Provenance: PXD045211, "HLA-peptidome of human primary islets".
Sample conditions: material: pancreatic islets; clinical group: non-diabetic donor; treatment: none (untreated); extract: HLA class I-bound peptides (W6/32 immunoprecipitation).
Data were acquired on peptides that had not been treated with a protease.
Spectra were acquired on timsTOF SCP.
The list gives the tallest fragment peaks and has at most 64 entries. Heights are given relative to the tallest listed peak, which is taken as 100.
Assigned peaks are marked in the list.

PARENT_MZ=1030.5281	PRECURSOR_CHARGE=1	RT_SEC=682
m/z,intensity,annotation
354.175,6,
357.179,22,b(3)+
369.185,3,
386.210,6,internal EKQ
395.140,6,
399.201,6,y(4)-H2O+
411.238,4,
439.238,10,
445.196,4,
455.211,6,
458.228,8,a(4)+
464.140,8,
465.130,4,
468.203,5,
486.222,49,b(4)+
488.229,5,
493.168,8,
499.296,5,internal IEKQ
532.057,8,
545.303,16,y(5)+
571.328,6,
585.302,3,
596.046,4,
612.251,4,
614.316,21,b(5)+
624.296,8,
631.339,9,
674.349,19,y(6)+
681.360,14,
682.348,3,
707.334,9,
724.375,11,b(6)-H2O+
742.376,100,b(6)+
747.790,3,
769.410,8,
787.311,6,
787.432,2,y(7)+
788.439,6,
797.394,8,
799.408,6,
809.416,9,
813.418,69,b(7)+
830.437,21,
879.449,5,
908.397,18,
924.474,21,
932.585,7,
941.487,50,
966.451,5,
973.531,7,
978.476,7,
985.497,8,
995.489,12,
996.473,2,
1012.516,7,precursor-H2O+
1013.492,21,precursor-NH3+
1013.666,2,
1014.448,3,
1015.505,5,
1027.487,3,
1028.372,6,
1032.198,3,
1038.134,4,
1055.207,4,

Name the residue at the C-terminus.
Alanine (A)

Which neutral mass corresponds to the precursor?
A neutral mass of 1029.521 Da follows from (m/z − 1.00728) × 1.

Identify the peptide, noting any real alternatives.
NEIEKQAQA (99%)

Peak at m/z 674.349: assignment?
Peak at m/z 674.349, assigned y(6)+: the last 6 residues (EKQAQA), charge 1+.